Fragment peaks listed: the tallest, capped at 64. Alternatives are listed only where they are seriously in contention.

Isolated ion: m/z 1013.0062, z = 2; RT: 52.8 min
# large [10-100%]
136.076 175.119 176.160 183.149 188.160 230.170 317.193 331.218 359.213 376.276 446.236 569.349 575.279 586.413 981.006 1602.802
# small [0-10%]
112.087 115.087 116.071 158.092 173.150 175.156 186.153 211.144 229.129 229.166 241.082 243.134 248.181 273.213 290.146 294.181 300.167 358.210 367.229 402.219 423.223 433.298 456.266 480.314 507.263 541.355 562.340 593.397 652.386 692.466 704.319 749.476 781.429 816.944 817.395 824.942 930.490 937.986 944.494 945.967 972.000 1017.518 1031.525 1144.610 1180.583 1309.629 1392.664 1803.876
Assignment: [TMT6plex]-EPLM[Oxidation]EYSLLEEEAAR (very strong, 99%)
Monoisotopic mass: 2023.9975 Da
Precursor mass error: +0.2 ppm
Share of listed intensity explained: 76%
Cleavages seen: 12 of 14
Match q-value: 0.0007
Protein: Obscurin (Obscn, A2AAJ9)
Taxon: Mus musculus
Measured neutral mass: 2023.998 Da
Fragment annotation:
112.087 → Imm-R-NH3
136.076 → Imm-Y
158.092 → y1-NH3
175.119 → y1
183.149 → int(PL-CO)
211.144 → int(PL)
229.129 → y2-NH3
230.170 → tag ion
243.134 → int(LE)
300.167 → y3-NH3
317.193 → y3
331.218 → a1
359.213 → b1
446.236 → y4
456.266 → b2
541.355 → a3
569.349 → b3
575.279 → y5
652.386 → b4-CH4SO
704.319 → y6
781.429 → b5-CH4SO
930.490 → y8
944.494 → b6-CH4SO
981.006 → precursor-CH4SO 2+
1017.518 → y9
1031.525 → b7-CH4SO
1144.610 → b8-CH4SO
1180.583 → y10
1309.629 → y11
1392.664 → y12-CH4SO
1602.802 → y14-CH4SO

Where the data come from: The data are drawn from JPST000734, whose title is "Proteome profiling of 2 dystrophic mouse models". Sample species: Mus musculus. The sample: strain: C57BL/6 background; material: tibialis anterior muscle; health: mixed: healthy and Duchenne muscular dystrophy models; time: 16 weeks of age; multiplexed genotypes: wild type, mdx, mdx52 (3 mice each); fraction: IEF fraction 17. Enzyme used for proteolysis: trypsin. Acquisition: HCD on Q Exactive.